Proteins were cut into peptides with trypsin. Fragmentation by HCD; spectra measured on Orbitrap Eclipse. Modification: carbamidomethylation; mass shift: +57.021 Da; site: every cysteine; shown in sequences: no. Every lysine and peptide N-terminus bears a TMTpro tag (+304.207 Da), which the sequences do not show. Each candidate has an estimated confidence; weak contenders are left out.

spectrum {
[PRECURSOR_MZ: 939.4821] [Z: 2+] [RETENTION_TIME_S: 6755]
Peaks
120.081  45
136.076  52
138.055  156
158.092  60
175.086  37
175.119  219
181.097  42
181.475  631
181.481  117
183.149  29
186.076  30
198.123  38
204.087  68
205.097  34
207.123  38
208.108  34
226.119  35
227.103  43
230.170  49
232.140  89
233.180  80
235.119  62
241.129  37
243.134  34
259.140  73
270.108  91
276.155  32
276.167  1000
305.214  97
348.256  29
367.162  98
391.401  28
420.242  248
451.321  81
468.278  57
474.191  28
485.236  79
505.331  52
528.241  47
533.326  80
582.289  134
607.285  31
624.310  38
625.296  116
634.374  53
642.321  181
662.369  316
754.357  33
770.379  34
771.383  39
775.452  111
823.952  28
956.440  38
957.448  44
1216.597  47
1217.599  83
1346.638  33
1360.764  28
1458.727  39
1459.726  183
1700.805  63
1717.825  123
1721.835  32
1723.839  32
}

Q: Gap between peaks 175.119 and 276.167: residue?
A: Here the gap is 101.048, a match for threonine (T) with its residue mass of 101.048.

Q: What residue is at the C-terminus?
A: Arginine (R).

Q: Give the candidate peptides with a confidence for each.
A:
1) DLELFGEQPPGDTR (prob. 99%)

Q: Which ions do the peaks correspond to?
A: imm(F) 120.081 | y1-NH3 158.092 | y1 175.119 | internal-QP-CO 198.123 | internal-FG 205.097 | internal-QP 226.119 | internal-LE 243.134 | y2-NH3 259.140 | internal-PGD 270.108 | y2 276.167 | tag ion 305.214 | internal-PPGD 367.162 | b1 420.242 | a2 505.331 | y5-NH3 528.241 | b2 533.326 | y6-H2O 624.310 | y6-NH3 625.296 | a3 634.374 | y6 642.321 | b3 662.369 | y7 770.379 | b4 775.452 | y9 956.440 | y9 isotope 957.448 | y11 1216.597 | y13 1458.727